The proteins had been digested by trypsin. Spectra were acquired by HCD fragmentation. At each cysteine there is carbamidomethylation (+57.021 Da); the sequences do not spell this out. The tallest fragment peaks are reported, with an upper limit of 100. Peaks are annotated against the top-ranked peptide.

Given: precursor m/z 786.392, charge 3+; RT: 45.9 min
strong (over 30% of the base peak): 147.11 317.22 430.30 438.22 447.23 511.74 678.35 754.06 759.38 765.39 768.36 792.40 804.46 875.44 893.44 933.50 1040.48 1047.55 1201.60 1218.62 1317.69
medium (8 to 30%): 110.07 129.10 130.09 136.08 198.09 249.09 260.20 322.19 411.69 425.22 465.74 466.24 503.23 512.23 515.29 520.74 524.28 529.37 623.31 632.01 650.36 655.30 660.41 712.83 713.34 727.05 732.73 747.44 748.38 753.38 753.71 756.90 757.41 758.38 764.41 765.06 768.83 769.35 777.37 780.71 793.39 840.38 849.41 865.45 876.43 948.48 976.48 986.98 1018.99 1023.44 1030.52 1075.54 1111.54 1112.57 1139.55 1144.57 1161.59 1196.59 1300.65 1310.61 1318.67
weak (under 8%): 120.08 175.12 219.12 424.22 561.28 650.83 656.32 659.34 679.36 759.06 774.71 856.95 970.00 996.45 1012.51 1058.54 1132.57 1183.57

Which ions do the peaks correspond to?
147.11 (y(1)) | 260.20 (y(2)) | 317.22 (y(3)) | 430.30 (y(4)) | 529.37 (y(5)) | 660.41 (y(6)) | 747.44 (y(7)) | 804.46 (y(8)) | 933.50 (y(9)) | 1047.55 (y(10)) | 524.28 (y(10)++) | 1161.59 (y(11)) | 1218.62 (y(12)) | 1317.69 (y(13)) | 659.34 (y(13)++) | 515.29 (b(5)) | 678.35 (b(6)) | 792.40 (b(7)) | 893.44 (b(8)) | 447.23 (b(8)++) | 1040.48 (b(9)) | 520.74 (b(9)++) | 1139.55 (b(10)) | 1310.61 (b(12)) | 712.83 (b(13)++) | 129.10 (y(1)-H2O) | 130.09 (y(1)-NH3) | 1030.52 (y(10)-NH3) | 1144.57 (y(11)-NH3) | 1201.60 (y(12)-NH3) | 1300.65 (y(13)-NH3) | 650.83 (y(13)-NH3++) | 875.44 (b(8)-H2O) | 876.43 (b(8)-NH3) | 438.22 (b(8)-H2O++) | 976.48 (b(9)-CH4SO) | 1023.44 (b(9)-NH3) | 511.74 (b(9)-H2O++) | 512.23 (b(9)-NH3++) | 561.28 (b(10)-H2O++) | 1132.57 (b(11)-CH4SO) | 768.83 (b(14)-NH3++) | 840.38 (b(16)-H2O++) | 764.41 (a(7)) | 865.45 (a(8)) | 780.71 (precursor-NH3+++) | 249.09 (int. TM[Oxidation]) | 136.08 (imm. Y) | 713.34 (b(13)++ 13C)

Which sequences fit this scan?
{"RLTGSYNTM[Oxidation]VGNNEGSMVLGLK": "high, 99%"}

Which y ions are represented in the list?
y1, y2, y3, y4, y5, y6, y7, y8, y9, y10, y11, y12 and y13.